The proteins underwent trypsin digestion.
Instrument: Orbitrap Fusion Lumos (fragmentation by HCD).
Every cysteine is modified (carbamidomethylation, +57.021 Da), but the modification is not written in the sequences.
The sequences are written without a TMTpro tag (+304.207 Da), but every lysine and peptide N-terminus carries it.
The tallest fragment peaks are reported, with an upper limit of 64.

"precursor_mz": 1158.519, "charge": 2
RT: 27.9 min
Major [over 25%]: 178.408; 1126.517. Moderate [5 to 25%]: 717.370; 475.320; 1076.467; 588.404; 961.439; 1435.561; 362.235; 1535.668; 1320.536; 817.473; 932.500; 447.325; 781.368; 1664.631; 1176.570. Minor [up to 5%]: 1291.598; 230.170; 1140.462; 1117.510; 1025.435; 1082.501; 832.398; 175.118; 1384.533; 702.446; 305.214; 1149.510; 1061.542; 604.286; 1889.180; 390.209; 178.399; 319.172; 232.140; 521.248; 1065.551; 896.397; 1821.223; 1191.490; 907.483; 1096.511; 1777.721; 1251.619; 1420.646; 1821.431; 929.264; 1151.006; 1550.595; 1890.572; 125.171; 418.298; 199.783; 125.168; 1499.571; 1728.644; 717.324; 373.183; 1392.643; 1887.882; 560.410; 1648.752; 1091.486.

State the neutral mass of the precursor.
2315.023 Da, i.e. (m/z − 1.00728) × 2.

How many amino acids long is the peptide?
A total of 18 residues.

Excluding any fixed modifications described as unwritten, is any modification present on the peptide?
Yes - oxidation on M13.

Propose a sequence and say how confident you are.
GIINDDEDDEDLM[Oxidation]MASGR
Certainty: high
Alternatives: GIINDDEDDEDLMM[Oxidation]ASGR (very low)
The doubt is over which residue is modified.

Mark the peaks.
ion	m/z
precursor-CH4SO(2+)	1126.517
y7-CH4SO	717.370
b2	475.320
y10-CH4SO	1076.467
b3	588.404
y9-CH4SO	961.439
y13-CH4SO	1435.561
b1	362.235
b11	1535.668
y12-CH4SO	1320.536
b5	817.473
b6	932.500
a2	447.325
y7	781.368
y15-CH4SO	1664.631
b8	1176.570
b9	1291.598
y10	1140.462
y9	1025.435
y8-CH4SO	832.398
y1	175.118
y12	1384.533
b4	702.446
cleaved tag	305.214
precursor-H2O(2+)	1149.510
b7	1061.542
y6-CH4SO	604.286
y4	390.209
y3	319.172
y2	232.140
y5	521.248
y8	896.397
y11-CH4SO	1191.490
y16-CH4SO	1777.721
b10	1420.646
y14-CH4SO	1550.595
y13	1499.571
y15	1728.644
y4-NH3	373.183
a10	1392.643
a3	560.410
b12	1648.752

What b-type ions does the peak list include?
b1, b2, b3, b4, b5, b6, b7, b8, b9, b10, b11 and b12.

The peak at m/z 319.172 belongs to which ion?
The peak at m/z 319.172 is the ion y3, which here means the last 3 residues (SGR), charge 1+.